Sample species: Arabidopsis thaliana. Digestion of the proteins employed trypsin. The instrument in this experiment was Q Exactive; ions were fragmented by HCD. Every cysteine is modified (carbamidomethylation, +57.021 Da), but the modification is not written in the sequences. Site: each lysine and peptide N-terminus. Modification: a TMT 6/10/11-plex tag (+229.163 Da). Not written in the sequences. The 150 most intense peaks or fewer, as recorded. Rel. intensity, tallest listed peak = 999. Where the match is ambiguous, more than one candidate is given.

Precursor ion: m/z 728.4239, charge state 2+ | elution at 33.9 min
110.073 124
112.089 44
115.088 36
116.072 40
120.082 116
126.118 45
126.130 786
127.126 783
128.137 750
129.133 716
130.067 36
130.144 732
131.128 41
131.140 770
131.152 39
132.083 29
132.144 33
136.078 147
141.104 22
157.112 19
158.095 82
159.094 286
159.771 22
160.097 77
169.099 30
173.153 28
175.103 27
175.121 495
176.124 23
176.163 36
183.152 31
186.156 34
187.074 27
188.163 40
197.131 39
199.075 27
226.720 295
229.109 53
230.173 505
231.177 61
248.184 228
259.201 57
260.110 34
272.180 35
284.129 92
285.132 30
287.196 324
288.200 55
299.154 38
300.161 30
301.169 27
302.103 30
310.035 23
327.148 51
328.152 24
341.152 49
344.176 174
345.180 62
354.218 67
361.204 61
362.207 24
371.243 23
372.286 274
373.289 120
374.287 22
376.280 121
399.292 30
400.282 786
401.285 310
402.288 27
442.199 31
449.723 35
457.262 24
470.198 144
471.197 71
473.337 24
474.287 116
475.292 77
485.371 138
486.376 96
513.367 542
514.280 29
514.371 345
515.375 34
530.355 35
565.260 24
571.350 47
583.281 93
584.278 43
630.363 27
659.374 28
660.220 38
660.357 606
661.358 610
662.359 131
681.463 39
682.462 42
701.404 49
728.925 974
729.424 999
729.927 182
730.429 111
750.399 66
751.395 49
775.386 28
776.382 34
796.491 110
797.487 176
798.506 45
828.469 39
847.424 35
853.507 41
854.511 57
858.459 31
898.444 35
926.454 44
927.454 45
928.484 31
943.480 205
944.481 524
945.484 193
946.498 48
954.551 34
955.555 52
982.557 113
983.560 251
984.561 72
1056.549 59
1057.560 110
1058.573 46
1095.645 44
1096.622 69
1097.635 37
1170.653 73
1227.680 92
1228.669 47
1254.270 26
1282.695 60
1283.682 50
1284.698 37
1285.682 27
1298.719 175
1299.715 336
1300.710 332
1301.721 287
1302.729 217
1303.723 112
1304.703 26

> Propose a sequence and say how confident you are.
GLIPADGEIWR
ID confidence: 99%

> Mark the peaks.
126.130 (reporter ion), 400.282 (b2), 127.126 (reporter ion), 131.140 (reporter ion), 128.137 (reporter ion), 130.144 (reporter ion), 129.133 (reporter ion), 660.357 (y5), 513.367 (b3), 230.173 (whole tag), 175.121 (y1), 514.371 (b3 isotope), 287.196 (b1), 401.285 (b2 isotope), 159.094 (imm W), 372.286 (a2), 943.480 (y8), 344.176 (y2-NH3), 470.198 (int(PADGE)), 485.371 (a3), 373.289 (a2 isotope), 474.287 (y3), 982.557 (b8), 796.491 (b6), 583.281 (int(PADGEI)), 284.129 (int(PAD)), 158.095 (y1-NH3), 475.292 (y3 isotope), 160.097 (imm W isotope), 471.197 (int(PADGE) isotope), 345.180 (y2-NH3 isotope), 361.204 (y2), 231.177 (whole tag isotope), 259.201 (a1), 288.200 (b1 isotope), 341.152 (int(PADG)), 126.118 (reporter ion), 927.454 (y8-NH3 isotope), 1095.645 (b9), 926.454 (y8-NH3), 112.089 (imm R-NH3), 584.278 (int(PADGEI) isotope), 853.507 (b7), 131.152 (reporter ion), 681.463 (b5), 954.551 (a8), 515.375 (b3 2nd isotope), 132.144 (reporter ion isotope), 302.103 (int(DGE)), 300.161 (int(GEI)), 169.099 (int(PA)), 285.132 (int(PAD) isotope), 775.386 (y6), 402.288 (b2 2nd isotope), 187.074 (int(AD)), 457.262 (y3-NH3), 362.207 (y2 isotope), 176.124 (y1 isotope), 141.104 (int(PA-CO)), 374.287 (a2 2nd isotope), 157.112 (y1-H2O)

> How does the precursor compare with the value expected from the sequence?
Against the calculated m/z of 728.4115, the error is +17.0 ppm.

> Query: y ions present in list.
y1, y2, y3, y5, y6 and y8.